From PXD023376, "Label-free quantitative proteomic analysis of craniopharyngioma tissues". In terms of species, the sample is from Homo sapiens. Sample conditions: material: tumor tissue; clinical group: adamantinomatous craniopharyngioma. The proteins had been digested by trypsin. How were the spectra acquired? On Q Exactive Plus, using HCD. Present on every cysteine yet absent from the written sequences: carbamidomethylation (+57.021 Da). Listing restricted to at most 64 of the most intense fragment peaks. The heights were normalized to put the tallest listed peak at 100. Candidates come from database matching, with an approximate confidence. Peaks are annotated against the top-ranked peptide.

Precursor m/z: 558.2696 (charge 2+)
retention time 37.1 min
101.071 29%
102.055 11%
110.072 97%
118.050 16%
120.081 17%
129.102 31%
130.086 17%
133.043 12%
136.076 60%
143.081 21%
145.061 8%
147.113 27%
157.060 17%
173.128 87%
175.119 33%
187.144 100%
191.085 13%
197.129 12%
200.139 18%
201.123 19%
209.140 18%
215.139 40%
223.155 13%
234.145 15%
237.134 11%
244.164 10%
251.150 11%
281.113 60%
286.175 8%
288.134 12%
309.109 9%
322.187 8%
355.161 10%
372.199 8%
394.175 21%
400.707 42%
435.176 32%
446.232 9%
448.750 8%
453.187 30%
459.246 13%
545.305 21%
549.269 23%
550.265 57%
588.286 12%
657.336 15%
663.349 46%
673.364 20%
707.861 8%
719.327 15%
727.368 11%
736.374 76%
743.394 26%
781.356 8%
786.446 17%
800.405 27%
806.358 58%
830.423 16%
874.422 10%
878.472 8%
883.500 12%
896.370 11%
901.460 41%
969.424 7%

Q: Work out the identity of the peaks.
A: 102.055 (a1), 110.072 (immonium H), 129.102 (y1-H2O), 130.086 (y1-NH3), 133.043 (immonium C(cam)), 147.113 (y1), 234.145 (y2), 288.134 (a2), 394.175 (y3), 400.707 (y7++), 435.176 (b3-H2O), 453.187 (b3), 550.265 (y5), 663.349 (y6), 800.405 (y7), 969.424 (b8)

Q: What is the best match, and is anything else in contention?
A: EWHIGVCSK, probability 0.99

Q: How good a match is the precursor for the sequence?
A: The theoretical m/z is 558.2688, which gives an error of +1.5 ppm.

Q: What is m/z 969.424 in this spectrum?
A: You are looking at b8 at m/z 969.424, which corresponds to the first 8 residues (EWHIGVCS), charge 1+.